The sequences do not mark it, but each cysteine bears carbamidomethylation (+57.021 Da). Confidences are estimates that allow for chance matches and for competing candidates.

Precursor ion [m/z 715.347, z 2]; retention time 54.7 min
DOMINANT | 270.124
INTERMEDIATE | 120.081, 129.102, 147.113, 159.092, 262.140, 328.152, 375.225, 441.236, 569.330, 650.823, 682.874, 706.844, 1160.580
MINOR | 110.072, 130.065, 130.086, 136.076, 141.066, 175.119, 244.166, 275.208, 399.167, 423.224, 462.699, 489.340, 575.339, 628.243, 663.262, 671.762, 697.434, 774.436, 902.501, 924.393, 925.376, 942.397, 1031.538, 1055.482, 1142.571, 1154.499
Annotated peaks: imm. H = 110.07, y(1)-H2O = 129.10, y(1)-NH3 = 130.09, y(1) = 147.11, y(2) = 262.14, y(3) = 375.23, y(5) = 575.34, y(12) 2+ = 650.82, prec-NH3 2+ = 706.84, b(9) = 942.40, b(10) = 1055.48
Rank 1: ETDGDHLSSLLN(deam)K, probability 98%
Mods: deamidation on N12
Share of listed intensity explained: 33%
Bond coverage: 6 of 12
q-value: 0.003
From protein: Protein kintoun (DNAAF2, Q9NVR5)
Species: Homo sapiens
Precursor neutral mass: 1428.679 Da
Order not fixed by the main ion series: T2-S8

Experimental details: Sampled organism(s): Homo sapiens. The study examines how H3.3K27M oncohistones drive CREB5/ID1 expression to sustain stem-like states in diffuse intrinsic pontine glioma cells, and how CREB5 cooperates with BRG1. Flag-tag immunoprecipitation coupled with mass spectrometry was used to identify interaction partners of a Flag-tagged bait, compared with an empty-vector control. Experimental condition: material: anti-Flag immunoprecipitate from whole-cell lysate; extract: Flag affinity pull-down, SDS-PAGE gel bands. Digestion was done with trypsin. Fragmentation: HCD; instrument: Q Exactive HF.